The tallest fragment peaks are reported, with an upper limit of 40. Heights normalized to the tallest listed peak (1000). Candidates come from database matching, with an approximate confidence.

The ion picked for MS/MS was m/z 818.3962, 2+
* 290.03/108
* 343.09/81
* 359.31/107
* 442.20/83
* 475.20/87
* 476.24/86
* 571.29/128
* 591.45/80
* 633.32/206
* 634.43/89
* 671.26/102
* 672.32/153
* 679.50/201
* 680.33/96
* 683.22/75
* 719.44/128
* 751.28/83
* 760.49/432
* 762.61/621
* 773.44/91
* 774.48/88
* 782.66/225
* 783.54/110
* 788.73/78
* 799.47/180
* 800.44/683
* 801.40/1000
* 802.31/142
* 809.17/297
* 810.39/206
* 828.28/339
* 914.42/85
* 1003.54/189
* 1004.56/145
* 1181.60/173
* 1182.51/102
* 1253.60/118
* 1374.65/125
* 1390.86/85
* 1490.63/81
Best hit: AQALAYNRDNQEDK, 0.90
Bond coverage: 4 of 13
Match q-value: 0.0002
Measured neutral mass: 1634.778 Da
Peak annotations:
* 290.03/108 ?
* 343.09/81 ?
* 359.31/107 ?
* 442.20/83 ?
* 475.20/87 ?
* 476.24/86 ?
* 571.29/128 ?
* 591.45/80 y9++
* 633.32/206 y5+
* 634.43/89 y5+ M+1
* 671.26/102 ?
* 672.32/153 ?
* 679.50/201 ?
* 680.33/96 ?
* 683.22/75 y11++
* 719.44/128 ?
* 751.28/83 ?
* 760.49/432 ?
* 762.61/621 ?
* 773.44/91 ?
* 774.48/88 ?
* 782.66/225 ?
* 783.54/110 ?
* 788.73/78 ?
* 799.47/180 ?
* 800.44/683 ?
* 801.40/1000 ?
* 802.31/142 ?
* 809.17/297 precursor-H2O++
* 810.39/206 ?
* 828.28/339 ?
* 914.42/85 ?
* 1003.54/189 b9+
* 1004.56/145 b9+ M+1
* 1181.60/173 y9+
* 1182.51/102 y9+ M+1
* 1253.60/118 ?
* 1374.65/125 b12+
* 1390.86/85 ?
* 1490.63/81 ?

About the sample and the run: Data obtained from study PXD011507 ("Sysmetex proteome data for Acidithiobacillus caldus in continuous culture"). The sample was taken from Acidithiobacillus caldus. Experimental condition: strain: DSM 8584; genome: GCF_000175575.2; setting: axenic continuous culture, 38 °C; medium: Mackintosh basal salt medium with 5 mM potassium tetrathionate, pH 2.0. Proteolytic enzyme: trypsin. Fragmentation was carried out by CID, with LTQ Orbitrap Elite as the instrument. Expect fragment mass errors of up to 0.5 m/z.